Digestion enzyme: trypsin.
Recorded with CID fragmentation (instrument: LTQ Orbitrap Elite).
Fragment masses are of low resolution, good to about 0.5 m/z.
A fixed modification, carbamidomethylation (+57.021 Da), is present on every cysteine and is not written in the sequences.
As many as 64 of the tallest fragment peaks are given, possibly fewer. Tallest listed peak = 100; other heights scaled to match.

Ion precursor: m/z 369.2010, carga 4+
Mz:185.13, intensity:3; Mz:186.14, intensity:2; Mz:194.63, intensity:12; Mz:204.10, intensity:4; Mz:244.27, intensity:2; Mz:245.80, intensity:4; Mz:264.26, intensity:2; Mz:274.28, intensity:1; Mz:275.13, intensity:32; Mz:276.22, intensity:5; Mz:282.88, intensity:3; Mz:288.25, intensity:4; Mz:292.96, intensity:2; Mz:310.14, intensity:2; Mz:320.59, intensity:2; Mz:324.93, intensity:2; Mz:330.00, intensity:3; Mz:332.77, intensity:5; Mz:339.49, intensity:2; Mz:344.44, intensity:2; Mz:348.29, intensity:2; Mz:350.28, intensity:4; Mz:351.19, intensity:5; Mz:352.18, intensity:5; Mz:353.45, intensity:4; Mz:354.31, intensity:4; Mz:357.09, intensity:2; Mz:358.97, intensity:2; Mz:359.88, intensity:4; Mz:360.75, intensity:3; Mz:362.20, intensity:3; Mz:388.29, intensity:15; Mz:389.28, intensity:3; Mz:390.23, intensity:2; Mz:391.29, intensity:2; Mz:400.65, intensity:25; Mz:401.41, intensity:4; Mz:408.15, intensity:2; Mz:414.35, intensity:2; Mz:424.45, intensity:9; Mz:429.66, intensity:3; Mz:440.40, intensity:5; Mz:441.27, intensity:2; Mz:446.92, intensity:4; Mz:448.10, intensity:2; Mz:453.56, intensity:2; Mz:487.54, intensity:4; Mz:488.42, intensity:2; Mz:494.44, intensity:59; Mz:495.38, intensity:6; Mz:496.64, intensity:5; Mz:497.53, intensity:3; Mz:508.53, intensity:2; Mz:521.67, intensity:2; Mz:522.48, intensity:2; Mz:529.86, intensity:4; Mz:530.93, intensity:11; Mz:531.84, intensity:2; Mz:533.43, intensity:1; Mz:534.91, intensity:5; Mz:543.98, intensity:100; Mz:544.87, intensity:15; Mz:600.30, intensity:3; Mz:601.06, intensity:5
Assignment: GAQMVDK[+42.0106]AGWIKK
Reliability: unlikely
Lower-ranked matches: GAQMVDKAGWIKK[+42.0106] [unlikely]; GAQMVDKAGWIK[+42.0106]K [unlikely]
Same sequence; the site is what is uncertain.
Observed mass: 1472.775 Da
Ions assigned (top candidate):
- y3++ or b4++, 194.63
- y2, 275.13
- y3 or b4, 388.29
- y8++, 494.44
- y9++ or b10++, 543.98